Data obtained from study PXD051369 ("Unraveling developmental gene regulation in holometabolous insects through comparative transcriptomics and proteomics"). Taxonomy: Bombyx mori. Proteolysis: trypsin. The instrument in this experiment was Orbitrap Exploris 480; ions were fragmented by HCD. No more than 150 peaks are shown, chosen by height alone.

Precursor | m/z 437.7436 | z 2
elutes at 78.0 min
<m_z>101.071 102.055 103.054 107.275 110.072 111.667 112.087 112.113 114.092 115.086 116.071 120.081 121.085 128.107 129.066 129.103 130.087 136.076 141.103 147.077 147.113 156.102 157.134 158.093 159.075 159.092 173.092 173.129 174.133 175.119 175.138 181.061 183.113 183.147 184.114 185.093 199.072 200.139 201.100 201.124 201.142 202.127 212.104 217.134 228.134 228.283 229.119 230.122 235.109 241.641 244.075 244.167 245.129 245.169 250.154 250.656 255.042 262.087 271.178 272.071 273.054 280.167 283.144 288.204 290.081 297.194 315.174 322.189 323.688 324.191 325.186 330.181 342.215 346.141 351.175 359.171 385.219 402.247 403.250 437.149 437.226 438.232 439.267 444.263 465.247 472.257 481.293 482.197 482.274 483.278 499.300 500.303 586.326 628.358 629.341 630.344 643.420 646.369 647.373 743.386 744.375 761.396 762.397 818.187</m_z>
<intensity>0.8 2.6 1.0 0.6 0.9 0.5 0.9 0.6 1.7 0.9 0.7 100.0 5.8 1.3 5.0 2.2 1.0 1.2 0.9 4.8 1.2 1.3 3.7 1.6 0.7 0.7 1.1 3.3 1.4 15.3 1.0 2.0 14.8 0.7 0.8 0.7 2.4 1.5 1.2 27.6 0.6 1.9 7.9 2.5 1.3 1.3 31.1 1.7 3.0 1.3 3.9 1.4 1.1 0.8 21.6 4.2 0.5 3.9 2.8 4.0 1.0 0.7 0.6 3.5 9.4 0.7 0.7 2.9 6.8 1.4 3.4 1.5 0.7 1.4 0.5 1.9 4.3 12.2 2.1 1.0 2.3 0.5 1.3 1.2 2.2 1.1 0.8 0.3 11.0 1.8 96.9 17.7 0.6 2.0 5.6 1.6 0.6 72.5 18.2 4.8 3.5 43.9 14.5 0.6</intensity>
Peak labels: 112.087 (immonium R-NH3) | 120.081 (immonium F) | 121.085 (immonium F isotope) | 158.093 (y1-NH3) | 175.119 (y1) | 200.139 (int(NI-CO)) | 201.124 (a2) | 202.127 (a2 isotope) | 212.104 (int(PN)) | 217.134 (int(FP-CO)) | 228.134 (int(NI)) | 229.119 (b2) | 230.122 (b2 isotope) | 241.641 (y4-NH3^2+) | 245.129 (int(FP)) | 250.154 (y4^2+) | 250.656 (y4^2+ isotope) | 271.178 (y2-NH3) | 288.204 (y2) | 315.174 (y5-NH3^2+) | 323.688 (y5^2+) | 324.191 (y5^2+ isotope) | 325.186 (int(PNI)) | 359.171 (int(FPN)) | 385.219 (y3-NH3) | 402.247 (y3) | 403.250 (y3 isotope) | 472.257 (int(FPNI)) | 481.293 (y4-H2O) | 482.274 (y4-NH3) | 483.278 (y4-NH3 isotope) | 499.300 (y4) | 500.303 (y4 isotope) | 629.341 (y5-NH3) | 630.344 (y5-NH3 isotope) | 646.369 (y5) | 647.373 (y5 isotope) | 743.386 (y6-H2O) | 744.375 (y6-NH3) | 761.396 (y6) | 762.397 (y6 isotope)
Candidate peptides: {"LDFPNIR": "99%"}
Modifications: none
Calculated monoisotopic mass: 873.4709 Da
Error: +2.1 ppm
Share of listed intensity explained: 83%
Backbone bonds with an ion: 6 of 6
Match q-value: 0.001
Neutral mass: 873.473 Da